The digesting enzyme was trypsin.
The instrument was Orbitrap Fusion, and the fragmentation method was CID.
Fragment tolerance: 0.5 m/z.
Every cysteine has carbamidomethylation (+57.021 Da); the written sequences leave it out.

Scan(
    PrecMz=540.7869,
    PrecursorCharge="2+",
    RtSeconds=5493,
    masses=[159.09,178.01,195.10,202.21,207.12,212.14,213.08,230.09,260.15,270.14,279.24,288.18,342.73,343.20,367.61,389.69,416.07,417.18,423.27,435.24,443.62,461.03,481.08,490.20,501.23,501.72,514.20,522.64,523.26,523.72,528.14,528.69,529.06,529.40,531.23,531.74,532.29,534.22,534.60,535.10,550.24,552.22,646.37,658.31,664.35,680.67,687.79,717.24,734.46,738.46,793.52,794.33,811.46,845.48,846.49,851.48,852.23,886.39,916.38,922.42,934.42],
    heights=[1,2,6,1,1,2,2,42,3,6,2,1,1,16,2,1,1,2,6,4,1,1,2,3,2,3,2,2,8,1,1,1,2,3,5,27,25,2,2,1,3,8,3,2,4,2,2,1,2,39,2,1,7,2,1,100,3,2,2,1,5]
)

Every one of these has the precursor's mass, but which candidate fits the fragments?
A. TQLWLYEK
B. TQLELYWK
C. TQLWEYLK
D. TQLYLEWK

C: TQLWEYLK.

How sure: 99%
Identified fragments: y6 at 851.48, b2 at 230.09, y5 at 738.46, precursor-H2O 2+ at 531.74, b3 at 343.20, y4 at 552.22, y3 at 423.27, b7 at 934.42, y7 2+ at 490.20, y2 at 260.15, b4 at 529.40, b2-H2O at 212.14, y4-H2O at 534.22, b5 at 658.31